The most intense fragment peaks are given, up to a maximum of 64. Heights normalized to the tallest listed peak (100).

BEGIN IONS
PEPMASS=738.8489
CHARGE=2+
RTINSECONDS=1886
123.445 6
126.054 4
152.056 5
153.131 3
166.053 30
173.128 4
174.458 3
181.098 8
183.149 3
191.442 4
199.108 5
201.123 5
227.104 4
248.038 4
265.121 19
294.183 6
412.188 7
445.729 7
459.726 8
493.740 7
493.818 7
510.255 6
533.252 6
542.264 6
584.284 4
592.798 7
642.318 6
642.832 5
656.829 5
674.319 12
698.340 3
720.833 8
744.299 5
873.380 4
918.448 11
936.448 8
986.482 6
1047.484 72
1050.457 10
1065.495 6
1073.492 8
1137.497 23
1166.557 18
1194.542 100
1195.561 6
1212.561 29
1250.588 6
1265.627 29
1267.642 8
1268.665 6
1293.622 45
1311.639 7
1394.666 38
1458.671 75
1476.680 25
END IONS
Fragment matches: [(166.053, "y1"), (199.108, "a2"), (201.123, "y2-CH4SO"), (227.104, "b2"), (265.121, "y2"), (412.188, "y3"), (459.726, "b8-H2O²⁺"), (533.252, "b9²⁺"), (642.318, "y11-CH4SO²⁺"), (674.319, "y11²⁺"), (918.448, "b8-H2O"), (936.448, "b8"), (1047.484, "b9-H2O"), (1050.457, "y8"), (1065.495, "b9"), (1073.492, "y9-CH4SO"), (1137.497, "y9"), (1194.542, "b10-H2O"), (1212.561, "b10"), (1250.588, "y10"), (1293.622, "b11-H2O"), (1311.639, "b11"), (1476.680, "parent")]
Potential peptides:
1. EPLSSERHEFVM(+15.99): 99%
Molecular formula: C63H97N17O22S | Error: +8.0 ppm | Explained intensity: 59% | Protein's organism: Homo sapiens | Measured neutral mass: 1475.683 Da | Residues whose order the peaks leave open: S5-H8

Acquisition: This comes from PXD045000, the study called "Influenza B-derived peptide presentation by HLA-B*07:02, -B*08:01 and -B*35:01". The sample originates from Homo sapiens. Experimental condition: strain: C1R.B*35:01; material: B-lymphoblastoid cells; genotype: transfected with HLA-B*35:01; treatment: uninfected; extract: HLA class I peptides immunopurified with W6/32 antibody; fraction: pool 9. Protease: none. MS instrument: Q Exactive.